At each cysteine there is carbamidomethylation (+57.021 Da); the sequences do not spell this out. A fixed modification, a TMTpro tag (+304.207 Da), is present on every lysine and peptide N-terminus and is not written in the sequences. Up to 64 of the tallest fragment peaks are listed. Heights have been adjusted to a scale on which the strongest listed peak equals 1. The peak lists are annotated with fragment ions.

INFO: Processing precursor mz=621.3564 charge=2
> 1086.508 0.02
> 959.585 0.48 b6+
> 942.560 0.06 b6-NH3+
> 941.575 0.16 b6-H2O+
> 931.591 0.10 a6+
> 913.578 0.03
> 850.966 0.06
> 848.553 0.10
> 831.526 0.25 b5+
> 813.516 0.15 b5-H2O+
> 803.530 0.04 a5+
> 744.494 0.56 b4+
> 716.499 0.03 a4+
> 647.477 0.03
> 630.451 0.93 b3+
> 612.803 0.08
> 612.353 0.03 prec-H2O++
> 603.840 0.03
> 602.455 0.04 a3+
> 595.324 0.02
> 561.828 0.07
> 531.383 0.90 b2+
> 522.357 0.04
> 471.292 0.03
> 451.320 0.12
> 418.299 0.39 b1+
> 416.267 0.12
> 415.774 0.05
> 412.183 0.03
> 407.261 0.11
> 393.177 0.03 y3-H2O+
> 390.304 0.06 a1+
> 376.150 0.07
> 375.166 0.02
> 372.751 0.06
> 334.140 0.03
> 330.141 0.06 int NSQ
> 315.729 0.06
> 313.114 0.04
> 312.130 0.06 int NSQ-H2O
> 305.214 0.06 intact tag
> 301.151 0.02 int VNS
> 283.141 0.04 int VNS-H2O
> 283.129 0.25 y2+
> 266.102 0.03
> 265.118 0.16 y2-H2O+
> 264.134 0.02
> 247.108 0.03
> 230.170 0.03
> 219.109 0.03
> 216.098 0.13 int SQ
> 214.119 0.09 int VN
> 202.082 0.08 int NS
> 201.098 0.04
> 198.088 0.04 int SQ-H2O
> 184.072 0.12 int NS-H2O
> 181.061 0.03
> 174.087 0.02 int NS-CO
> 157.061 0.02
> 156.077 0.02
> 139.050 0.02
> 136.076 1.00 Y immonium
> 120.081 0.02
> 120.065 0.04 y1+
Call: ILVNSQYT, probability 99%
Theoretical neutral mass: 1240.6988 Da; Bond coverage: 7 of 7; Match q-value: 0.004; Neutral mass: 1240.698 Da; Cleavage: one end was not made by the enzyme; Residues whose order the peaks leave open: none

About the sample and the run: The biological source of the sample is Mus musculus. Sample conditions: extract: streptavidin-enriched biotinylated proteins; fraction: fraction 6. The proteins were cleaved with trypsin. The fragments were produced by HCD.